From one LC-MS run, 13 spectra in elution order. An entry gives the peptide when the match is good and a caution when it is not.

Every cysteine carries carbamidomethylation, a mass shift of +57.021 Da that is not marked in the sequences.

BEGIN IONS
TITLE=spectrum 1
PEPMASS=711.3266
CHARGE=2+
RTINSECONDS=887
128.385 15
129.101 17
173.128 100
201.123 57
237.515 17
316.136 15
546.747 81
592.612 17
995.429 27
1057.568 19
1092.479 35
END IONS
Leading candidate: TVEPSSSNNSASNK
P(correct): 0.60
Also possible: something unlisted (0.40)
Marked peaks:
m/z 173.13: a2
m/z 546.75: y11 2+
m/z 201.12: b2
m/z 1092.48: y11
m/z 995.43: y10
m/z 129.10: y1-H2O

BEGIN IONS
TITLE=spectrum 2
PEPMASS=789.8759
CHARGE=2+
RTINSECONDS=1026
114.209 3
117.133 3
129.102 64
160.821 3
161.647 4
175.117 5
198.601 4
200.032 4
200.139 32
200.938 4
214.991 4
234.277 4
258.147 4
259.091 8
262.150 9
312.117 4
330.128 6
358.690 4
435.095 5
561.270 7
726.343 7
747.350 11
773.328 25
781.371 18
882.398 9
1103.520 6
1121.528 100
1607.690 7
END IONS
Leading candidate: EEAKPAATETETSSK
P(correct): 0.90
Marked peaks:
m/z 1121.53: y11
m/z 129.10: y1-H2O
m/z 200.14: internal AK
m/z 781.37: y7
m/z 882.40: y8
m/z 259.09: b2
m/z 561.27: y11 2+
m/z 1103.52: y11-H2O
m/z 330.13: b3
m/z 312.12: b3-H2O

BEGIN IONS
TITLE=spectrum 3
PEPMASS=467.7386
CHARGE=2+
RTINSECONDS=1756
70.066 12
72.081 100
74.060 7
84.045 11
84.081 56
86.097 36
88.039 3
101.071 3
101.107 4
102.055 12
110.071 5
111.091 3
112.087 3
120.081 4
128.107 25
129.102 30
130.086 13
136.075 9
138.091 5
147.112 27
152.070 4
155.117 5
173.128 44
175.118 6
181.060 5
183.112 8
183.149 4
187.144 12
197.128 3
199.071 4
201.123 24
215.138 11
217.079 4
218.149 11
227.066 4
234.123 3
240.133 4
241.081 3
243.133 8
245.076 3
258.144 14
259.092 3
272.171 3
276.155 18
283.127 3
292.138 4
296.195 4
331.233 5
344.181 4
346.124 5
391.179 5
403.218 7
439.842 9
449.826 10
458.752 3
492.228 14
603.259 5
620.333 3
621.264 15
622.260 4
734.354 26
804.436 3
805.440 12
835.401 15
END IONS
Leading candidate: VTLETDEK
P(correct): 0.99
Marked peaks:
m/z 72.08: imm V
m/z 84.08: imm K-NH3
m/z 173.13: a2
m/z 86.10: imm L/I
m/z 129.10: y1-H2O
m/z 147.11: y1
m/z 734.35: y6
m/z 201.12: b2
m/z 276.16: y2
m/z 835.40: y7
m/z 492.23: y4
m/z 258.14: y2-H2O
m/z 130.09: y1-NH3
m/z 187.14: internal TL-CO
m/z 102.06: imm E
m/z 84.05: imm E-H2O
m/z 215.14: internal TL
m/z 183.11: b2-H2O
m/z 243.13: internal LE
m/z 74.06: imm T
m/z 603.26: y5-H2O
m/z 346.12: internal ETD
m/z 391.18: y3
m/z 296.20: b3-H2O
m/z 227.07: internal DE-H2O
m/z 101.11: imm K
m/z 217.08: internal TD
m/z 199.07: internal TD-H2O
m/z 344.18: internal TLE
m/z 88.04: imm D
m/z 245.08: internal DE
m/z 197.13: internal TL-H2O

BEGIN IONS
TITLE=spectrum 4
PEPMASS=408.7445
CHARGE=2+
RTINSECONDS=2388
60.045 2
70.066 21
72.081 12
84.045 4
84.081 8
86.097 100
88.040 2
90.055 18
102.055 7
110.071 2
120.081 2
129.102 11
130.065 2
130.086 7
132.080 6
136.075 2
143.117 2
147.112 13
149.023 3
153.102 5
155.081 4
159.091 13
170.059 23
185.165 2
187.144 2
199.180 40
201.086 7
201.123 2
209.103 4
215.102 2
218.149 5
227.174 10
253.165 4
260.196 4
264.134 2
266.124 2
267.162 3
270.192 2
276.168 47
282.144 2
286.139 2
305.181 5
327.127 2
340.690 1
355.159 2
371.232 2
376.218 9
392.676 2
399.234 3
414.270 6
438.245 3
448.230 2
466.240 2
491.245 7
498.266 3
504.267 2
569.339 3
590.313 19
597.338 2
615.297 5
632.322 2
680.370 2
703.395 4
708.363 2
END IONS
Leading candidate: LLVDASAK
P(correct): 0.99
Marked peaks:
m/z 86.10: imm L/I
m/z 199.18: a2
m/z 590.31: y6
m/z 147.11: y1
m/z 72.08: imm V
m/z 129.10: y1-H2O
m/z 227.17: b2
m/z 376.22: y4
m/z 84.08: imm K-NH3
m/z 491.25: y5
m/z 130.09: y1-NH3
m/z 305.18: y3
m/z 218.15: y2
m/z 703.40: y7
m/z 201.12: y2-NH3
m/z 88.04: imm D
m/z 286.14: internal VDA
m/z 215.10: internal VD
m/z 60.05: imm S

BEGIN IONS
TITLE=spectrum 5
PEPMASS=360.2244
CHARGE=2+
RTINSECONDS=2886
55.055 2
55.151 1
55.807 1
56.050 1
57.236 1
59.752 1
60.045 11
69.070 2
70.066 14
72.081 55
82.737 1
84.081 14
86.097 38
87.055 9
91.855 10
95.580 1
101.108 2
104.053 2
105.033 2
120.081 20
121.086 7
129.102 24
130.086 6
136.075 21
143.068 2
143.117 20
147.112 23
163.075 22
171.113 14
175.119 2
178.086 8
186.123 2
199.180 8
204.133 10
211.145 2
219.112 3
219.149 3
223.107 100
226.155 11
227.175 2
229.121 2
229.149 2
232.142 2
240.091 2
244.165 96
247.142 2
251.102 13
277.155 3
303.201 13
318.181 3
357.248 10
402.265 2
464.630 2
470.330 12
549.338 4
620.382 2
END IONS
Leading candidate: VAFVVGK
P(correct): 0.99
Marked peaks:
m/z 72.08: imm V
m/z 129.10: y1-H2O
m/z 147.11: y1
m/z 143.12: a2
m/z 120.08: imm F
m/z 84.08: imm K-NH3
m/z 171.11: b2
m/z 303.20: y3
m/z 204.13: y2
m/z 130.09: y1-NH3
m/z 549.34: y5
m/z 318.18: b3
m/z 620.38: y6
m/z 402.27: y4
m/z 186.12: y2-H2O
m/z 101.11: imm K

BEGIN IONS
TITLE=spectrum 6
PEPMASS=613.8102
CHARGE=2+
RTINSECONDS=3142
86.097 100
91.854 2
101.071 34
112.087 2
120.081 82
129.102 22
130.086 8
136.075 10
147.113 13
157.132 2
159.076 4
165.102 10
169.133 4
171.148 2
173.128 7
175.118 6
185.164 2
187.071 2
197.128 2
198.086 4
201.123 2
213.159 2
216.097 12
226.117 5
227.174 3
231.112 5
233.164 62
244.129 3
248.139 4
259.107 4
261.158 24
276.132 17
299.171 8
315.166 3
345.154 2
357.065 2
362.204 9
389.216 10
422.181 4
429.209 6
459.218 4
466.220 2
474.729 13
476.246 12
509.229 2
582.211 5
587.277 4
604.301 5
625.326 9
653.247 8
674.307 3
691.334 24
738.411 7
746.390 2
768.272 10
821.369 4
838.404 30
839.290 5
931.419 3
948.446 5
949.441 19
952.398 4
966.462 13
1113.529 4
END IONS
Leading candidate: IFQFSQNTNK
P(correct): 0.99
Marked peaks:
m/z 86.10: imm L/I
m/z 120.08: imm F
m/z 233.16: a2
m/z 101.07: imm Q
m/z 838.40: y7
m/z 261.16: b2
m/z 691.33: y6
m/z 129.10: y1-H2O
m/z 949.44: b8-NH3
m/z 276.13: internal FQ
m/z 474.73: y8-H2O 2+
m/z 966.46: b8
m/z 147.11: y1
m/z 476.25: y4
m/z 216.10: internal SQ
m/z 389.22: b3
m/z 362.20: y3
m/z 130.09: y1-NH3
m/z 604.30: y5
m/z 948.45: b8-H2O
m/z 248.14: internal FQ-CO
m/z 1113.53: y9
m/z 821.37: y7-NH3
m/z 198.09: internal SQ-H2O
m/z 587.28: y5-NH3
m/z 459.22: y4-NH3
m/z 244.13: y2-NH3
m/z 674.31: y6-NH3

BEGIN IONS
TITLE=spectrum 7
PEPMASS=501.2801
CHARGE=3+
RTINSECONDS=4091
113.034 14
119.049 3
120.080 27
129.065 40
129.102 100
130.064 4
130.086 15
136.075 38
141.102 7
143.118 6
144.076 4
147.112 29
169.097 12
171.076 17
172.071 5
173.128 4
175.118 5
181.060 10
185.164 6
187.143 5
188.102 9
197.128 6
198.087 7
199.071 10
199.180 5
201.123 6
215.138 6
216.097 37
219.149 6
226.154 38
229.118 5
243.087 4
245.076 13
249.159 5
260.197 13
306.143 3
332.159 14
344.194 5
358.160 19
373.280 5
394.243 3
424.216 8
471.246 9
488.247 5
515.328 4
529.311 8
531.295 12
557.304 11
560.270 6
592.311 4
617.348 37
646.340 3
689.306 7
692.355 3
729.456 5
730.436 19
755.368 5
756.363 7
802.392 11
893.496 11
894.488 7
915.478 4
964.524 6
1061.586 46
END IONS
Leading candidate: TNPKPAYIDELIK
P(correct): 0.99
Marked peaks:
m/z 129.10: y1-H2O
m/z 1061.59: y9
m/z 136.08: imm Y
m/z 216.10: b2
m/z 617.35: y5
m/z 147.11: y1
m/z 358.16: internal IDE
m/z 730.44: y6
m/z 130.09: y1-NH3
m/z 332.16: internal PAY
m/z 260.20: y2
m/z 531.30: y9 2+
m/z 893.50: y7
m/z 557.30: internal PKPAY
m/z 199.07: b2-NH3
m/z 471.25: internal IDEL
m/z 188.10: a2
m/z 424.22: b4-NH3
m/z 198.09: b2-H2O
m/z 964.52: y8
m/z 560.27: internal PAYID
m/z 373.28: y3
m/z 755.37: b7-NH3
m/z 187.14: y3 2+
m/z 592.31: b6-NH3
m/z 394.24: internal PKPA

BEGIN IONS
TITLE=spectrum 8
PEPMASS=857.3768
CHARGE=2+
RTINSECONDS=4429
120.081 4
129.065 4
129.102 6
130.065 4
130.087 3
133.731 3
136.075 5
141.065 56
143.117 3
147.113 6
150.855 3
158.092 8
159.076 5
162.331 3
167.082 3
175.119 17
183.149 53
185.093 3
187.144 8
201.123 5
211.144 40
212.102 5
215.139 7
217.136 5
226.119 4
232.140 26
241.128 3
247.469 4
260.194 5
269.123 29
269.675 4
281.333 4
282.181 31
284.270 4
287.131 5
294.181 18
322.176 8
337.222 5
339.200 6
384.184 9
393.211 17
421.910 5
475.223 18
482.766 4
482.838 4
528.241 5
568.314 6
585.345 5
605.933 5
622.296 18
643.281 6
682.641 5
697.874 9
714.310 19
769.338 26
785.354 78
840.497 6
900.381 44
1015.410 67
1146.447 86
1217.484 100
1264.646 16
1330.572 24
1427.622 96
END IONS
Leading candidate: GTQPLAMDDYFNEGR
P(correct): 0.99
Marked peaks:
m/z 1217.48: y10
m/z 1427.62: y12
m/z 1146.45: y9
m/z 785.35: y6
m/z 1015.41: y8
m/z 141.07: b2-H2O
m/z 183.15: internal PL-CO
m/z 900.38: y7
m/z 211.14: internal PL
m/z 282.18: internal PLA
m/z 269.12: b3-H2O
m/z 769.34: y13-H2O 2+
m/z 232.14: y2
m/z 1330.57: y11
m/z 714.31: y12 2+
m/z 475.22: y4
m/z 622.30: y5
m/z 175.12: y1
m/z 384.18: b4
m/z 158.09: y1-NH3
m/z 568.31: b6
m/z 339.20: internal QPL
m/z 136.08: imm Y
m/z 159.08: b2
m/z 287.13: b3
m/z 120.08: imm F
m/z 226.12: internal QP

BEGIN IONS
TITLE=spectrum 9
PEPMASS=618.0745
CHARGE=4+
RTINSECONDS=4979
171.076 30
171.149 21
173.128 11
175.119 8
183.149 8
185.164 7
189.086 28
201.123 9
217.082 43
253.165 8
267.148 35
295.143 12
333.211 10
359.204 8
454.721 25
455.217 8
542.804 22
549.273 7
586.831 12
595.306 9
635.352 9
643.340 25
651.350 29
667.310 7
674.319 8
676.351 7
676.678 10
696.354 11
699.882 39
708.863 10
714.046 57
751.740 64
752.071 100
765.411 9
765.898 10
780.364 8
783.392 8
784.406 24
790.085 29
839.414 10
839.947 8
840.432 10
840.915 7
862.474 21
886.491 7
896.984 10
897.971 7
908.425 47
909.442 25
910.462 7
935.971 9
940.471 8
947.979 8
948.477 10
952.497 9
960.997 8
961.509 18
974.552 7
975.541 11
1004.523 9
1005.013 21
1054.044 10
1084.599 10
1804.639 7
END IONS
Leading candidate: TDIIRPEDLDEERAQLLESVK
P(correct): 0.99
Marked peaks:
m/z 752.07: y19 3+ iso1
m/z 751.74: y19 3+
m/z 714.05: y18 3+
m/z 217.08: b2
m/z 790.09: y20 3+
m/z 651.35: y11 2+
m/z 189.09: a2
m/z 1005.01: y17-H2O 2+
m/z 586.83: y10 2+
m/z 708.86: y12 2+
m/z 948.48: b16 2+ iso1
m/z 333.21: y3
m/z 1004.52: b17 2+
m/z 765.41: y13 2+
m/z 935.97: y16 2+
m/z 940.47: b8
m/z 947.98: b16 2+
m/z 676.35: y17 3+

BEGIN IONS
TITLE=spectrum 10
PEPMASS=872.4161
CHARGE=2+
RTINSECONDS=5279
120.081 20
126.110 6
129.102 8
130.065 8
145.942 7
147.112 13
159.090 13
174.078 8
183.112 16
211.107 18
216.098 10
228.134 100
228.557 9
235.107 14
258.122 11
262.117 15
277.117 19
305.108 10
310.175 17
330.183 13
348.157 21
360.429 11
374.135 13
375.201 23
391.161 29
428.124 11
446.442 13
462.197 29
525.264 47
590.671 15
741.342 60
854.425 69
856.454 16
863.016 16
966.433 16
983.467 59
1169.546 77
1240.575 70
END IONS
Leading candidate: INFEAWELTDNTYK
P(correct): 0.99
Marked peaks:
m/z 228.13: b2
m/z 1169.55: y9
m/z 1240.58: y10
m/z 854.43: y7
m/z 741.34: y6
m/z 983.47: y8
m/z 525.26: y4
m/z 391.16: internal NFE
m/z 462.20: internal NFEA
m/z 375.20: b3
m/z 348.16: internal FEA
m/z 120.08: imm F
m/z 277.12: internal FE
m/z 211.11: b2-NH3
m/z 310.18: y2
m/z 966.43: y8-NH3
m/z 262.12: internal NF
m/z 147.11: y1
m/z 159.09: imm W
m/z 258.12: internal AW
m/z 216.10: internal NT
m/z 129.10: y1-H2O

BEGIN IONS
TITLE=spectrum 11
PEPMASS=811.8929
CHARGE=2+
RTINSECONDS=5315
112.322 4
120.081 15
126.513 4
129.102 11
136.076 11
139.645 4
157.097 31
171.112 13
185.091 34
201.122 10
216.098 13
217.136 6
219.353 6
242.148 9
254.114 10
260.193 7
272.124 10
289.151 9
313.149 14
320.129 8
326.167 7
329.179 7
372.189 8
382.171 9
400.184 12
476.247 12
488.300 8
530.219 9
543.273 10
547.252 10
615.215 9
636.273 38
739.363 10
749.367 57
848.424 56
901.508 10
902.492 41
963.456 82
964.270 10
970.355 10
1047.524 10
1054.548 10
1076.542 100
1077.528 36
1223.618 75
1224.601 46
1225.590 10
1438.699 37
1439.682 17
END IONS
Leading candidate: SPSQFIDVLCETAR
P(correct): 0.99
Marked peaks:
m/z 1076.54: y9
m/z 963.46: y8
m/z 1223.62: y10
m/z 749.37: y6
m/z 848.42: y7
m/z 636.27: y5
m/z 1438.70: y12
m/z 185.09: b2
m/z 157.10: a2
m/z 120.08: imm F
m/z 313.15: internal PSQ
m/z 216.10: internal SQ
m/z 476.25: y4
m/z 400.18: b4
m/z 547.25: b5
m/z 272.12: b3
m/z 254.11: b3-H2O
m/z 530.22: b5-NH3
m/z 382.17: b4-H2O
m/z 372.19: a4

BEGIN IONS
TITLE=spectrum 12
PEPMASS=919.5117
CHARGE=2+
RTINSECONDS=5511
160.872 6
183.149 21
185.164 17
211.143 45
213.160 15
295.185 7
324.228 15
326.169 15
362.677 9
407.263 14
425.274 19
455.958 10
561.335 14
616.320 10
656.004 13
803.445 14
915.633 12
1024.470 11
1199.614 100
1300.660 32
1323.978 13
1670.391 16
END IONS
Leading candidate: LTPLLTPPSDLTAEELK
P(correct): 0.90
Marked peaks:
m/z 1199.61: y11
m/z 211.14: internal PL
m/z 1300.66: y12
m/z 183.15: internal PL-CO
m/z 425.27: b4
m/z 324.23: internal PLL
m/z 803.45: y7
m/z 407.26: b4-H2O

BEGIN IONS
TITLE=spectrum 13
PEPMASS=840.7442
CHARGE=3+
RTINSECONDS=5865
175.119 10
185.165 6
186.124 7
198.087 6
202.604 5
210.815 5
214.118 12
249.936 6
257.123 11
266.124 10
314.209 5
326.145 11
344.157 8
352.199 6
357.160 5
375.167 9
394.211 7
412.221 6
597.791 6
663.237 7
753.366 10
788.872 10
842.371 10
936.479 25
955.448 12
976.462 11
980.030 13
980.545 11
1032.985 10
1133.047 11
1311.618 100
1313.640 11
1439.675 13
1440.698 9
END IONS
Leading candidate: AGQSILCTIHQPSATLFEEFDR
P(correct): 0.90
Marked peaks:
m/z 1311.62: y11
m/z 1439.68: y12
m/z 955.45: y7
m/z 257.12: b3
m/z 326.15: b4-H2O
m/z 788.87: y13 2+
m/z 266.12: internal HQ
m/z 842.37: y6
m/z 175.12: y1
m/z 375.17: internal LCT
m/z 344.16: b4
m/z 352.20: internal TIH
m/z 357.16: internal LCT-H2O
m/z 314.21: internal SIL

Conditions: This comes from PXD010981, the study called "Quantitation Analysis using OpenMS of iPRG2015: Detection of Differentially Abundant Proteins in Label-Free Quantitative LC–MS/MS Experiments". Sample from Saccharomyces cerevisiae. Benchmark study testing how statistical analysis affects the detection of differentially abundant proteins in label-free LC-MS/MS. Four samples with a constant yeast tryptic digest background were spiked with six proteins at different known amounts, and each sample was analysed in three acquisitions. This project holds the OpenMS analysis exported to mzTab. Recorded for this sample: strain: S288c (ATCC 204508); material: tryptic digest of whole cells with spiked-in protein digests; spike-in mixture: sample 1. Proteolytic enzyme: trypsin. Peptides were fragmented with HCD and the spectra were recorded on Q Exactive.